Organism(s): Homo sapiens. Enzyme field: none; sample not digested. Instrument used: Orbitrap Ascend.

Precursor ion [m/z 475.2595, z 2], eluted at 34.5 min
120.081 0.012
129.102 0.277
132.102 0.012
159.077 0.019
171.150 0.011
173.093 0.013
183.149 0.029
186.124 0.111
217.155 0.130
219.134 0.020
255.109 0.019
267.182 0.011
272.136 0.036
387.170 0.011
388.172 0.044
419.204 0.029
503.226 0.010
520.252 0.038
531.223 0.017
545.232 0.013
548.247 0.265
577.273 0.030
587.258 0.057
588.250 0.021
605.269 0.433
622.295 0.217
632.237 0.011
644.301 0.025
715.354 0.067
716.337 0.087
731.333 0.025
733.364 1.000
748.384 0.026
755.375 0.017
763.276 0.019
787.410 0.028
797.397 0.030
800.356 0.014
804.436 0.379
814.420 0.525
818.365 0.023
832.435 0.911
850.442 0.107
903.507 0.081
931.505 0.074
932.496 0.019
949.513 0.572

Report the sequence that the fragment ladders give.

Precursor: m/z 475.2595; charge: 2+; neutral mass: 948.504 Da.

b series from the N-terminal end, starting value H+ (1.007):
b2 272.136: +271.129 = a gap, perhaps D + R
b3 419.204: +147.068 = F
b4 548.247: +129.043 = E
b5 605.269: +57.022 = G
b6 733.364: +128.095 = K
b7 832.435: +99.071 = V
MH+ less water exceeds the last b ion by 99.07, corresponding to V

Combined: {271.129}FEGKVV. These steps give only the mass of each gap.

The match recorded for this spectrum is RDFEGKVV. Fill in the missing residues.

271.129 Da is RD, whose residues add up to 271.128.
The peptide's calculated mass is 948.503 Da.

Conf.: high
Peak identities:
120.08 immonium F
186.12 int. GK
217.16 y2
255.11 b2-NH3
272.14 b2
419.20 b3
520.25 a4
531.22 b4-NH3
548.25 b4
577.27 a5
587.26 b5-H2O
605.27 b5
715.35 b6-H2O
716.34 b6-NH3
733.36 b6
804.44 a7
814.42 b7-H2O
832.44 b7
949.51 parent